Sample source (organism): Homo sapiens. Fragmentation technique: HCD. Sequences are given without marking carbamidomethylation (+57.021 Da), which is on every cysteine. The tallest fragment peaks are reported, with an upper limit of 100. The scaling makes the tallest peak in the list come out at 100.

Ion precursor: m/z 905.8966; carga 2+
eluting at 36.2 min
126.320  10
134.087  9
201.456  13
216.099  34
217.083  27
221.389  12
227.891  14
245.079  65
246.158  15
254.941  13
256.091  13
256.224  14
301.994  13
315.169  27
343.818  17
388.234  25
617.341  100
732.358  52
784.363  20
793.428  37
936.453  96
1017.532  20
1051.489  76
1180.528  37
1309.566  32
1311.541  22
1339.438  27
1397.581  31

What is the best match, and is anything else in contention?
DELGSEEDGFDGATAAAR - near certain

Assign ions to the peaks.
ion	m/z
y7	617.341
y10	936.453
y11	1051.489
b2	245.079
y8	732.358
y12	1180.528
y13	1309.566
int ATAA	315.169
a2	217.083
y4	388.234
y2	246.158

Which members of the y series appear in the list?
y2, y4, y7, y8, y10, y11, y12 and y13.

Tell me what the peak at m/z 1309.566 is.
m/z 1309.566 is identified as y13, representing the last 13 residues (EEDGFDGATAAAR), charge 1+.

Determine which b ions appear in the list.
b2.

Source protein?
Protein phosphatase 3 catalytic subunit alpha (PPP3CA, Q08209), residues 375 to 392.